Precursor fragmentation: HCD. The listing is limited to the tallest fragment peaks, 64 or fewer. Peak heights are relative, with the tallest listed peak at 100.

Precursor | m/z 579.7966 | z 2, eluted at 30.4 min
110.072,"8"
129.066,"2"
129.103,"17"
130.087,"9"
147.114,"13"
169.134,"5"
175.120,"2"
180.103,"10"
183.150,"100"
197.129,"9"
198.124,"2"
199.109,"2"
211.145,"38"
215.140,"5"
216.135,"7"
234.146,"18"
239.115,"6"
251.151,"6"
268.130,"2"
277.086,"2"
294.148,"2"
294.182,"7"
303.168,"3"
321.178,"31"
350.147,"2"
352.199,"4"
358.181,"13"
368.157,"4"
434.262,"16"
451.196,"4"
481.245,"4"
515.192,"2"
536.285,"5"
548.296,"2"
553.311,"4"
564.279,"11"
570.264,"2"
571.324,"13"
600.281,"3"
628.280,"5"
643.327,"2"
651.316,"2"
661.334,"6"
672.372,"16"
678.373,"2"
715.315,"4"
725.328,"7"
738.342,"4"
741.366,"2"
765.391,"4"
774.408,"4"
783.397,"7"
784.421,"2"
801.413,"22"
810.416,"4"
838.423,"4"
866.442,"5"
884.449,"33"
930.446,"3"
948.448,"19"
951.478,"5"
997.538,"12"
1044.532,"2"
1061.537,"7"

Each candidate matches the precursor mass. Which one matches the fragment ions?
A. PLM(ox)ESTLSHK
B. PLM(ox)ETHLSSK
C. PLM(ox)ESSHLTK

PLM(ox)ETHLSSK, option B. b and y ions matched to peaks: 7 for A, 13 for B and 7 for C.

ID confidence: very high
Interpreted peaks: H immonium = 110.072, y1-H2O = 129.103, y1-NH3 = 130.087, y1 = 147.114, a2 = 183.150, b2 = 211.145, y2-H2O = 216.135, y2 = 234.146, internal-TH = 239.115, internal-HL = 251.151, internal-M(ox)E = 277.086, b3-CH4SO = 294.182, y3-H2O = 303.168, y3 = 321.178, internal-ETH-H2O = 350.147, internal-THL = 352.199, b3 = 358.181, internal-ETH = 368.157, y4 = 434.262, internal-ETHL = 481.245, internal-M(ox)ETH = 515.192, y5-H2O = 553.311, b5-H2O = 570.264, y5 = 571.324, b6-CH4SO = 661.334, y6 = 672.372, b6 = 725.328, y7-H2O = 783.397, y7 = 801.413, a7 = 810.416, b7 = 838.423, y8-CH4SO = 884.449, y8-H2O = 930.446, y8 = 948.448, y9-CH4SO = 997.538, y9 = 1061.537